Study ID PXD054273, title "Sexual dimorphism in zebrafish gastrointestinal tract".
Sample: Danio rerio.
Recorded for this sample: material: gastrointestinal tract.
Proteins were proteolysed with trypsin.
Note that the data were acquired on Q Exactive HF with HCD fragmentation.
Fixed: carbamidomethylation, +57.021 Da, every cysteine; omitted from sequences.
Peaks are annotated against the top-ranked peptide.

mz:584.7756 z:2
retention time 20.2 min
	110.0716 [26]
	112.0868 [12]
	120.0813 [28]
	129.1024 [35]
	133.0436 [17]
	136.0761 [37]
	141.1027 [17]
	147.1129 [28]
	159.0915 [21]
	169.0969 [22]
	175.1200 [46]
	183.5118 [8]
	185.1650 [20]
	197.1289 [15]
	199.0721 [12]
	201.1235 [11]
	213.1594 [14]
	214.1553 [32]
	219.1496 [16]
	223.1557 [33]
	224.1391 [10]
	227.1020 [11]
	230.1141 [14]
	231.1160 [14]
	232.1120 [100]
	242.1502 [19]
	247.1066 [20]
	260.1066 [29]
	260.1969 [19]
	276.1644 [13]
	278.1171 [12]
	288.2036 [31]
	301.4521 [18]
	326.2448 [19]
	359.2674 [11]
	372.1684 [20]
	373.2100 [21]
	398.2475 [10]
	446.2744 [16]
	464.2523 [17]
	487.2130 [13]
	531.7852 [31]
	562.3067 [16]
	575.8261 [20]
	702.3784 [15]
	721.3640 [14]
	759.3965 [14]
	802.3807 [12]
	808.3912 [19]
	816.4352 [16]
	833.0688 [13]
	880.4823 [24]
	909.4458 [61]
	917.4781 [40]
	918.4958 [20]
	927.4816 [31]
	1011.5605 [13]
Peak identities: 175.1200 y1 +R | 276.1644 y2 +T | 446.2744 y4 +GL | 721.3640 y6 +GW[Dioxidation] | 808.3912 y7 +S | 909.4458 y8 +T | 260.1066 b2 +CV | 133.0436 a1 | 232.1120 a2 | 112.0868 immonium R-NH3 | 159.0915 immonium W
Best hit: CVTSGW[Dioxidation]GLTR
How sure: 90%
Bonds covered: 6 of 9
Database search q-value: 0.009
Protein match: chymotrypsin (ctrb.1, Q7SX97)
Organism: Danio rerio
Measured neutral mass: 1167.537 Da
Residues whose order the peaks leave open: C1-V2, G5-W6, G7-L8